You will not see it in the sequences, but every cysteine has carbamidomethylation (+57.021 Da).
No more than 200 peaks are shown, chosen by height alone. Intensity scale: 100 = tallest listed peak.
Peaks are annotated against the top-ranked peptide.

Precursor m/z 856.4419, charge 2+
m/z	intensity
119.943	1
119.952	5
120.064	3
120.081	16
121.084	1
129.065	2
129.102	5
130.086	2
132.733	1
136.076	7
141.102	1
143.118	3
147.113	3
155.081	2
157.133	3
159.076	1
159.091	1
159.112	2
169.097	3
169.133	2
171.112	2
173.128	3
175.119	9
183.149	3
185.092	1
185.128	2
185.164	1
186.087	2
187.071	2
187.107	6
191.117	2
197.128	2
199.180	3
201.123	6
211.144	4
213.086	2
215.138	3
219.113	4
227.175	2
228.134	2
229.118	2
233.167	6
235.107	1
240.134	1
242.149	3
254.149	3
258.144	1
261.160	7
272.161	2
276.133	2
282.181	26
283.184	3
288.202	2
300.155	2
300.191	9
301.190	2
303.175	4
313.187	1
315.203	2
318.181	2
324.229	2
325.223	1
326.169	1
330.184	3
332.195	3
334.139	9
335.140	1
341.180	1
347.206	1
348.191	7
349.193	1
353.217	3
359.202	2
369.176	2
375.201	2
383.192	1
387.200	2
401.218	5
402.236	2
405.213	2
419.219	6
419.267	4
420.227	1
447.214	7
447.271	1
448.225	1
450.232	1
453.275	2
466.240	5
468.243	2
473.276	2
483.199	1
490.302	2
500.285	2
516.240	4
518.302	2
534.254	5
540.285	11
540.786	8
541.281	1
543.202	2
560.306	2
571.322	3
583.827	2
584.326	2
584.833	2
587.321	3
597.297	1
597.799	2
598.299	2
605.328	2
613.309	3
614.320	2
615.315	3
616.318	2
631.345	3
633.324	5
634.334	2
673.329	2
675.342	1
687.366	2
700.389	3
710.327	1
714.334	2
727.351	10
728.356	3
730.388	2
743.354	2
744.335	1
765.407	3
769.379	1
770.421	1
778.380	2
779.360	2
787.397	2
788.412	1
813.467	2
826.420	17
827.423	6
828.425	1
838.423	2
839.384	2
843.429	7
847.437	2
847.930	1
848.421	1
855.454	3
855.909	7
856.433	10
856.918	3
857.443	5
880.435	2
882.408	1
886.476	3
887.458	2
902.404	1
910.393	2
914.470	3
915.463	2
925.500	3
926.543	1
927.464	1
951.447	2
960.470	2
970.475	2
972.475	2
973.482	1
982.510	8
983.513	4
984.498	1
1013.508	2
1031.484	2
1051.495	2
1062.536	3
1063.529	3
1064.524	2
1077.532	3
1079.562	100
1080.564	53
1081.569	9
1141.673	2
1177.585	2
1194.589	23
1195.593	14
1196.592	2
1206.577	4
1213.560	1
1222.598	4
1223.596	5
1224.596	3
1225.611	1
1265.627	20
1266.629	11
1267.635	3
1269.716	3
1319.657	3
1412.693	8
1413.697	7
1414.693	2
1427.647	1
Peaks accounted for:
immonium F: 120.081
immonium F isotope: 121.084
immonium Y: 136.076
internal PG: 155.081
internal AD-CO: 159.076
a2: 159.112
b2-H2O: 169.097
internal SL-CO: 173.128
y1: 175.119
internal DP-CO: 185.092
internal AD: 187.071
b2: 187.107
internal FA-CO: 191.117
internal SL: 201.123
internal DP: 213.086
internal FA: 219.113
internal PGV: 254.149
internal LF: 261.160
b3-H2O: 282.181
b3-H2O isotope: 283.184
b3: 300.191
y2: 303.175
internal VVN: 313.187
internal SLF-H2O: 330.184
internal LFA: 332.195
internal FAD: 334.139
internal FAD isotope: 335.140
internal SLF: 348.191
internal SLF isotope: 349.193
internal PGVV: 353.217
internal DPGV: 369.176
y3: 466.240
a5: 490.302
b5-H2O: 500.285
b5: 518.302
y9++: 540.285
y9++ isotope: 540.786
y10++: 597.799
y10++ isotope: 598.299
a6: 605.328
y4: 613.309
b6-H2O: 615.315
b6-H2O isotope: 616.318
b6: 633.324
y5-NH3: 710.327
y5: 727.351
y5 isotope: 728.356
b8: 787.397
y6: 826.420
y6 isotope: 827.423
y6 2nd isotope: 828.425
p-H2O++: 847.437
y8: 982.510
y8 isotope: 983.513
y9-NH3: 1062.536
y9: 1079.562
y9 isotope: 1080.564
y9 2nd isotope: 1081.569
y10: 1194.589
y10 isotope: 1195.593
y10 2nd isotope: 1196.592
y11: 1265.627
y11 isotope: 1266.629
y11 2nd isotope: 1267.635
y12: 1412.693
y12 isotope: 1413.697
y12 2nd isotope: 1414.693
Best candidate: VSLFADPGVVNFYQR
Reliability: confident, 99%
Not ruled out: none found
PTMs: none; Calculated mass: 1710.8730 Da; Cleavages seen: 13 of 14; Order taken from the database: V1-S2

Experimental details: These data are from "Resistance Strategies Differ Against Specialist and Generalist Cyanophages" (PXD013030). Recorded for this sample: organism: Synechococcus; treatment: uninfected. Peptides were generated by digestion with trypsin. Instrument: Q Exactive; fragmentation: HCD.